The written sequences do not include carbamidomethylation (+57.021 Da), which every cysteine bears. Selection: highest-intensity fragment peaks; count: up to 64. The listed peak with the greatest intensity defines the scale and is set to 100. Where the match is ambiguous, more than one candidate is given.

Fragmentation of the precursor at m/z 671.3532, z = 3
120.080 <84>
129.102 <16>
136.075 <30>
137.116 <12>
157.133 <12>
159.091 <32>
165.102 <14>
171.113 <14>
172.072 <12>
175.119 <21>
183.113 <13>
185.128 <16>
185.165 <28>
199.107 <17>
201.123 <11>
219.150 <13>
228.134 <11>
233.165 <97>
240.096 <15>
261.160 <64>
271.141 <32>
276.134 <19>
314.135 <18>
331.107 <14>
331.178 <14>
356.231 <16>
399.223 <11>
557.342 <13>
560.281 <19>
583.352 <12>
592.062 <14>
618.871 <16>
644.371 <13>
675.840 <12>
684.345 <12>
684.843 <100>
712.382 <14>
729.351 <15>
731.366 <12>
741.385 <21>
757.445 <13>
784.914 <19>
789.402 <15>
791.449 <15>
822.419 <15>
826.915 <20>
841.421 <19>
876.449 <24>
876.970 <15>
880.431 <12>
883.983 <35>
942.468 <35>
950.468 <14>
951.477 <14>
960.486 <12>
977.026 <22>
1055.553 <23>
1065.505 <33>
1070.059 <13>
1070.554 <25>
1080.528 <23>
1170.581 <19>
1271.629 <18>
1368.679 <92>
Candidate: LFVGNLPTDITEEDFK(+8.01)R(+10.01), probability 0.99
Modified residues: a heavy SILAC label on K16 and a heavy SILAC label on R17
Molecular formula: C78[13C]12H140N16[15N]6O29
Precursor mass error: -0.2 ppm
Matched intensity: 54%
Cleavages seen: 11 of 16
Protein match: Paraspeckle component 1 (PSPC1, Q8WXF1)
Species: Homo sapiens
Measured neutral mass: 2011.038 Da
Ion assignments:
  185.128 y1
  712.382 y5
  841.421 y6
  942.468 y7
  1055.553 y8
  1170.581 y9
  1271.629 y10
  1368.679 y11
  684.843 y11 2+
  741.385 y12 2+
  826.915 y14 2+
  876.449 y15 2+
  261.160 b2
  644.371 b6
  675.840 y11-H2O 2+
  789.402 y13-H2O 2+
  233.165 a2
  171.113 internal-PT-CO
  172.072 internal-GN
  199.107 internal-PT
  228.134 internal-NL
  271.141 internal-VGN
  314.135 internal-PTD
  120.080 imm. F

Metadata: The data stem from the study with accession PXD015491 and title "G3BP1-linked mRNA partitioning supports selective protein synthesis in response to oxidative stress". Sample: Homo sapiens. Experimental condition: strain: PC-3; material: cells; extract: streptavidin pull-down of APEX-biotinylated proteins; silac mix: light empty-vector APEX control and heavy APEX-G3BP1. For digestion, trypsin was used. Acquired on Orbitrap Fusion Lumos with HCD.